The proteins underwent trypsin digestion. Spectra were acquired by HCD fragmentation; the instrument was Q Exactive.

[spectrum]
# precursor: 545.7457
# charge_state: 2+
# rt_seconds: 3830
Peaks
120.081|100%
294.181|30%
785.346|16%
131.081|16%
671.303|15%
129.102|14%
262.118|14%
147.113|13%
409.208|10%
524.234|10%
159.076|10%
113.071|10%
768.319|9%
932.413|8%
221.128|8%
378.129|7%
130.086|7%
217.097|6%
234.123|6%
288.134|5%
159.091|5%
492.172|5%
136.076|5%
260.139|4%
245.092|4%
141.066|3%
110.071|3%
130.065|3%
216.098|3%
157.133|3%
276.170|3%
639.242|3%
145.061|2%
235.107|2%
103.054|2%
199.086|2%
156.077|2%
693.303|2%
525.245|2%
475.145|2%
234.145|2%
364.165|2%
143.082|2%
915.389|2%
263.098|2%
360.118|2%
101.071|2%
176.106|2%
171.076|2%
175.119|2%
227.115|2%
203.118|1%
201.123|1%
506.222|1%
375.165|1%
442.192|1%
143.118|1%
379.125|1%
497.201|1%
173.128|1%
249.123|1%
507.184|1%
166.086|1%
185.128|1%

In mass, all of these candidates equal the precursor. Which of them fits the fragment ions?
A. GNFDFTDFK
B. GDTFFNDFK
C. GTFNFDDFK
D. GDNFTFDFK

The answer is C.

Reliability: 99%
Peak assignments:
- y1, 147.113
- y2, 294.181
- y3, 409.208
- y4, 524.234
- y5, 671.303
- y6, 785.346
- y7, 932.413
- b2, 159.076
- y1-H2O, 129.102
- y1-NH3, 130.086
- y2-H2O, 276.170
- y4-H2O, 506.222
- y6-NH3, 768.319
- y7-NH3, 915.389
- b2-H2O, 141.066
- b3-H2O, 288.134
- a2, 131.081
- TF-CO internal, 221.128
- FN-CO internal, 234.123
- TF internal, 249.123
- FN internal, 262.118
- FDD internal, 378.129
- NFDD internal, 492.172
- immonium F, 120.081